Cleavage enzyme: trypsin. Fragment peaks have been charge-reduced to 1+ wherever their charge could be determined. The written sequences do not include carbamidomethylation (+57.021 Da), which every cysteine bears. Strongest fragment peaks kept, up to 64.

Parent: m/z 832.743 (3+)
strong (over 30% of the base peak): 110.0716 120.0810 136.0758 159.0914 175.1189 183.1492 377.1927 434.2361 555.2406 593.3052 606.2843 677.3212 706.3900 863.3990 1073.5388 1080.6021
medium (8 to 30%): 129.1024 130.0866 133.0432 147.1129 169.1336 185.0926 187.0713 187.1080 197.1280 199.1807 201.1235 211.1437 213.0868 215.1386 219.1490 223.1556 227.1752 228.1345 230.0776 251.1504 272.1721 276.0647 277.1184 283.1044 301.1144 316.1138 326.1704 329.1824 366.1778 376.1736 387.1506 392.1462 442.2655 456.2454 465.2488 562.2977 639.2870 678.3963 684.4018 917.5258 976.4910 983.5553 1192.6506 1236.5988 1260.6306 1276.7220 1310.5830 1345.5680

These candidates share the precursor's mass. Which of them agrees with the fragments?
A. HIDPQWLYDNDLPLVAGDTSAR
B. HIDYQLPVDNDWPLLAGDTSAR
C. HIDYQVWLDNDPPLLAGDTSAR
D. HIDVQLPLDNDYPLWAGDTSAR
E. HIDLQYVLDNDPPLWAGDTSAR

The answer is D.

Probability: 0.99
Ion assignments: y_1 175.1189 | y_4 434.2361 | y_6 606.2843 | y_7 677.3212 | y_8 863.3990 | y_9 976.4910 | y_10 1073.5388 | y_11 1236.5988 | b_2 251.1504 | b_3 366.1778 | b_4 465.2488 | b_5 593.3052 | b_6 706.3900 | b_11 1260.6306 | a_2 223.1556 | a_6 678.3963 | internal LP-CO 183.1492 | internal LP 211.1437 | internal VQ 228.1345 | internal DN 230.0776 | internal PLD 326.1704 | internal IDVQ 456.2454 | internal PLDND 555.2406 | imm H 110.0716 | imm Y 136.0758 | imm W 159.0914